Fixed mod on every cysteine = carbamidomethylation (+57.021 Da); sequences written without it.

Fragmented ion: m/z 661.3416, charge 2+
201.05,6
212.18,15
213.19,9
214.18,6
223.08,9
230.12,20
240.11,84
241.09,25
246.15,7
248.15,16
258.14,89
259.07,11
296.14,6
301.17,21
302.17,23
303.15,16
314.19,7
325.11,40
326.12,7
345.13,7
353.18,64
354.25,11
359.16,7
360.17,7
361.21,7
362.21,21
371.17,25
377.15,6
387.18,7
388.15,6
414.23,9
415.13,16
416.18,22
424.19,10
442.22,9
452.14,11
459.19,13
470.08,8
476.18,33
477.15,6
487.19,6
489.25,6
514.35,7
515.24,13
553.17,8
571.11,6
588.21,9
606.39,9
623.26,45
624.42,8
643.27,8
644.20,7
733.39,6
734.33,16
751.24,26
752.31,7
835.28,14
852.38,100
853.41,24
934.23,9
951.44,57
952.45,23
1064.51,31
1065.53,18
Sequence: EQIVTQFNNTK (confident)
PTMs: none; Calculated monoisotopic mass: 1320.6674 Da; Precursor error: +1.0 ppm; Share of listed intensity explained: 66%; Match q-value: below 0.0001; Protein's organism: Bacillus subtilis; Stretches of unproven order: E1-Q2, T10-K11
Marked peaks: {"230.12": "a2 or y2-H2O", "240.11": "b2-H2O", "248.15": "y2", "258.14": "b2", "345.13": "y3-NH3", "353.18": "b3-H2O", "354.25": "b3-H2O M+1", "362.21": "y3", "371.17": "b3", "442.22": "a4", "452.14": "b4-H2O", "459.19": "y4-NH3", "470.08": "b4", "476.18": "y4", "477.15": "y4 M+1", "553.17": "b5-H2O", "623.26": "y5", "624.42": "y5 M+1", "733.39": "y6-H2O", "734.33": "y6-NH3", "751.24": "y6", "752.31": "y6 M+1", "852.38": "y7", "853.41": "y7 M+1", "951.44": "y8", "952.45": "y8 M+1", "1064.51": "y9", "1065.53": "y9 M+1"}

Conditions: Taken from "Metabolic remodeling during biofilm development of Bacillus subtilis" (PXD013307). Biological source: Bacillus subtilis subsp. subtilis NCIB 3610 = ATCC 6051 = DSM 10. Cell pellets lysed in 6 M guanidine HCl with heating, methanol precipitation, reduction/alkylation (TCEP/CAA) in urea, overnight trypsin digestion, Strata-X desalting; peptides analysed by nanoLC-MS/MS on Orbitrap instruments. Conditions of this sample: strain: NCIB 3610; material: pellicle biofilm cells; time: 32 h. Proteins were proteolysed with trypsin. Dissociation method: HCD. Fragment masses are of low resolution, good to about 0.5 m/z.